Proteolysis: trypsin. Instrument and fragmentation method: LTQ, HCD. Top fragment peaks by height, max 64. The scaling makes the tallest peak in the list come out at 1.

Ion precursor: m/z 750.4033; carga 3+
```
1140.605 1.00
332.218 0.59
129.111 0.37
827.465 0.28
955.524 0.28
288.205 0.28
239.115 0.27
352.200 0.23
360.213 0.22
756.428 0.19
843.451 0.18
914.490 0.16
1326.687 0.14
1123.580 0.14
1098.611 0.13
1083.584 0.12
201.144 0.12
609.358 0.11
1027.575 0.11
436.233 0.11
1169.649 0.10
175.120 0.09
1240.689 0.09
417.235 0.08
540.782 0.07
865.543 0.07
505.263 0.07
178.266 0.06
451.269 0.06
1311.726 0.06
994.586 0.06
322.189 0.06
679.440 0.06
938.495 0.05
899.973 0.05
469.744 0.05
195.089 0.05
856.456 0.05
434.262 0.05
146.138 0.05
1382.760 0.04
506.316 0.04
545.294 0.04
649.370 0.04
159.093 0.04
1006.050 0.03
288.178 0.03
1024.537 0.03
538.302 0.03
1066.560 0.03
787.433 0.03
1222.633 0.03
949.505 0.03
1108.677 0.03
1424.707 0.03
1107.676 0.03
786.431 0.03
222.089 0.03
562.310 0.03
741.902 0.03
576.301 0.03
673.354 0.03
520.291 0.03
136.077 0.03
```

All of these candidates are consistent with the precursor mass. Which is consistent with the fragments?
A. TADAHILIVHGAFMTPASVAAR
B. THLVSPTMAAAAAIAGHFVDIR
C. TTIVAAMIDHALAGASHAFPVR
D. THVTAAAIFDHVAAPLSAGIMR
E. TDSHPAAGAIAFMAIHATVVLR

B; THLVSPTMAAAAAIAGHFVDIR. Match counts for b and y ions: 1 for A, 25 for B, 1 for C, 3 for D and 2 for E.

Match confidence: 99%
Annotation: 288.205 [y2], 239.115 [b2], 352.200 [b3], 843.451 [y7], 914.490 [y8], 1098.611 [y10], 1027.575 [y9], 1169.649 [y11], 175.120 [y1], 1240.689 [y12], 540.782 [b11++], 505.263 [b10++], 451.269 [b4], 1311.726 [y13], 899.973 [y18++], 469.744 [b9++], 856.456 [y17++], 1382.760 [y14], 649.370 [y5], 1006.050 [y20++], 538.302 [b5], 1222.633 [b13], 949.505 [y19++], 786.431 [y6], 576.301 [b12++], 520.291 [b5-H2O]